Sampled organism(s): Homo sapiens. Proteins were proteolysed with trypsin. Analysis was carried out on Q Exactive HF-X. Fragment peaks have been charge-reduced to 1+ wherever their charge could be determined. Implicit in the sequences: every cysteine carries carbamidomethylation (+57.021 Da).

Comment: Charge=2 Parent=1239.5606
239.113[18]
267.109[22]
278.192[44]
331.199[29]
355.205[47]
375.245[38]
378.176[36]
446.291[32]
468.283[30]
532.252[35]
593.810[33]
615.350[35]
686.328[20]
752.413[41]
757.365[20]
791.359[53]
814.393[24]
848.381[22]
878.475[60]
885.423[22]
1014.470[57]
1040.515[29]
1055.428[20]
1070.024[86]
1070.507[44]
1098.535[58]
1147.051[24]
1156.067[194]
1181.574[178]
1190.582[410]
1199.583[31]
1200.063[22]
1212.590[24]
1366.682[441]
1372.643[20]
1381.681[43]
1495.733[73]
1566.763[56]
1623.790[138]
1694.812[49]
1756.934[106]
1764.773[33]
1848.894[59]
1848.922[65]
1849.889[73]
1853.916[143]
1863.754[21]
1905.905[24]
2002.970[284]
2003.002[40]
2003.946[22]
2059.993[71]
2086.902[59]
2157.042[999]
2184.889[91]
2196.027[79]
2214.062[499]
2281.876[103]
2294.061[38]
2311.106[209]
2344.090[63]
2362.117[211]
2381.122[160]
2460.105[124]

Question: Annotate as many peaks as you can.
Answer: 355.205 [y3]; 468.283 [y4]; 615.350 [y5]; 752.413 [y6]; 1040.515 [y10]; 1212.590 [y12]; 1366.682 [y14]; 1495.733 [y15]; 1566.763 [y16]; 1623.790 [y17]; 1694.812 [y18]; 1848.894 [y20]; 1905.905 [y21]; 2002.970 [y22]; 2059.993 [y23]; 2157.042 [y24]; 2214.062 [y25]; 2311.106 [y26]; 1156.067 [y26++]; 1863.754 [b22]; 1070.024 [y24-H2O++]; 1070.507 [y24-NH3++]; 2196.027 [y25-H2O]; 1098.535 [y25-H2O++]; 2294.061 [y26-NH3]; 1147.051 [y26-H2O++]; 378.176 [b5-H3PO4]; 532.252 [b7-H3PO4]; 686.328 [b9-H3PO4]; 757.365 [b10-H3PO4]; 814.393 [b11-H3PO4]; 885.423 [b12-H3PO4]; 1014.470 [b13-H3PO4]; 1190.582 [p-H3PO4++]; 1849.889 [y20 iso1]

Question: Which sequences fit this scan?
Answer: {"S(+79.97)PGPGPGPGAGAEPGATGGSSHFISSR(+6.02)": "near certain, 99%"}

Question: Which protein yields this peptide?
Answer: ATPase family AAA domain-containing protein 2B (ATAD2B, Q9ULI0), residues 16 to 42.

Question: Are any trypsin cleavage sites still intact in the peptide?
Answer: Missed cleavages: none.